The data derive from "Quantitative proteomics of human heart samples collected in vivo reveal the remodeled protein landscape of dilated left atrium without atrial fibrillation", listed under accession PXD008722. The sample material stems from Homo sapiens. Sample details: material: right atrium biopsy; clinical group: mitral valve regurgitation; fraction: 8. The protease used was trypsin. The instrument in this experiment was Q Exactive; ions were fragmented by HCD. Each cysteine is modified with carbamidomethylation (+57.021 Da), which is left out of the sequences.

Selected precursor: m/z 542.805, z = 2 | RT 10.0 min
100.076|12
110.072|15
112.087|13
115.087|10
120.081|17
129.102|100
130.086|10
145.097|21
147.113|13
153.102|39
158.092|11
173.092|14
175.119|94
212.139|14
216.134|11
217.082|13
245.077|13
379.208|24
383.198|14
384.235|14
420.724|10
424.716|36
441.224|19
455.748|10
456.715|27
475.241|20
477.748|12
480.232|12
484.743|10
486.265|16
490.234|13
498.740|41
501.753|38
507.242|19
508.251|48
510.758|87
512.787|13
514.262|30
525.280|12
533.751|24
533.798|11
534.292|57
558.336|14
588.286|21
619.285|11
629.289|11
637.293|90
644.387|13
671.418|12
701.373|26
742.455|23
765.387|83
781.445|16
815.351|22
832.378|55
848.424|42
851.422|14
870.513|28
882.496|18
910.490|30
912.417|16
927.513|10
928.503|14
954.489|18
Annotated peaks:
- 110.072: imm(H)
- 112.087: imm(R-NH3)
- 120.081: imm(F)
- 158.092: y1-NH3
- 175.119: y1
- 384.235: b3
- 420.724: y6-NH3^2
- 441.224: y3
- 455.748: b7^2
- 477.748: y7-NH3^2
- 486.265: y7^2
- 533.798: precursor-H2O^2
- 534.292: precursor-NH3^2
- 588.286: y4
- 644.387: b5
- 701.373: y5
- 781.445: b6
- 882.496: a7
- 910.490: b7
- 954.489: y7-NH3
Possible peptides:
* INRIFHER	99%
Molecular formula: C48H77N17O12
Theoretical neutral mass: 1083.5938 Da
Matched intensity: 27%
Bond coverage: 6 of 7
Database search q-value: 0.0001
Likely also present: SKQAILAAQR (2+, m/z 543.33): b2 216.134, y5 558.336, y6 671.418, y7 742.455, y8 870.513